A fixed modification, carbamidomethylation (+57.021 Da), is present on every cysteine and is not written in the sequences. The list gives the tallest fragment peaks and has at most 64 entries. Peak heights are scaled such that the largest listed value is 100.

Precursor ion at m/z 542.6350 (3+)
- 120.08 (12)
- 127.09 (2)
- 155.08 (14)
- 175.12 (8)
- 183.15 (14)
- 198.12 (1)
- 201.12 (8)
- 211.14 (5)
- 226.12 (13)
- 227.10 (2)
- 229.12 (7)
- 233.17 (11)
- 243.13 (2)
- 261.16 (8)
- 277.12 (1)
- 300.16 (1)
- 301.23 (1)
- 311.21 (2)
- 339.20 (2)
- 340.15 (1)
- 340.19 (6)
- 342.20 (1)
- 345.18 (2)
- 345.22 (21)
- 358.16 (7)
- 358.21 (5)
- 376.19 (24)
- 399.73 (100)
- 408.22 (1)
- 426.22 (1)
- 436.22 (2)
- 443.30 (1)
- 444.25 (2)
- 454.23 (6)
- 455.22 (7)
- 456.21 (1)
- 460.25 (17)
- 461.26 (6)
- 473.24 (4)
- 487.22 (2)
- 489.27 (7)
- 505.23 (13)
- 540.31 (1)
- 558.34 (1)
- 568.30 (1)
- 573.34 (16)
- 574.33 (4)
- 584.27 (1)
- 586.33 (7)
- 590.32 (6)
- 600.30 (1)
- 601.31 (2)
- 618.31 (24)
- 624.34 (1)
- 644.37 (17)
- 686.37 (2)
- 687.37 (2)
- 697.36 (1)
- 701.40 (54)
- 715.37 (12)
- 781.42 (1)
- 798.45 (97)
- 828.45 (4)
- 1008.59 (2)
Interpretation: FLDLEPIPGALDAVR (confidence 0.99)
Calculated mass: 1624.8825 Da; Mass error: +0.4 ppm; Explained intensity: 89%; Backbone bonds with an ion: 12 of 14; Taxon: Homo sapiens; Precursor neutral mass: 1624.883 Da; Residues whose order the peaks leave open: F1-L2, A13-V14
Peak assignments:
| m/z | ion |
|---|---|
| 120.08 | immonium F |
| 127.09 | int. PG-CO |
| 155.08 | int. PG |
| 175.12 | y1 |
| 183.15 | int. PI-CO |
| 201.12 | int. LD-CO |
| 211.14 | int. PI |
| 226.12 | int. PGA |
| 227.10 | int. EP |
| 229.12 | int. LD |
| 233.17 | a2 |
| 243.13 | int. LE |
| 261.16 | b2 |
| 300.16 | int. ALD |
| 339.20 | int. IPGA |
| 340.15 | int. DLE-H2O |
| 340.19 | int. LEP |
| 342.20 | int. LDL |
| 345.22 | y3 |
| 358.16 | int. DLE |
| 376.19 | b3 |
| 399.73 | y8^2 |
| 454.23 | int. PGALD |
| 455.22 | int. DLEP |
| 460.25 | y4 |
| 489.27 | b4 |
| 573.34 | y5 |
| 590.32 | a5 |
| 600.30 | b5-H2O |
| 618.31 | b5 |
| 644.37 | y6 |
| 687.37 | a6 |
| 697.36 | b6-H2O |
| 701.40 | y7 |
| 715.37 | b6 |
| 781.42 | y8-NH3 |
| 798.45 | y8 |
| 828.45 | b7 |
| 1008.59 | y10 |

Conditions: Material from Homo sapiens was analysed. Precursors were fragmented using HCD.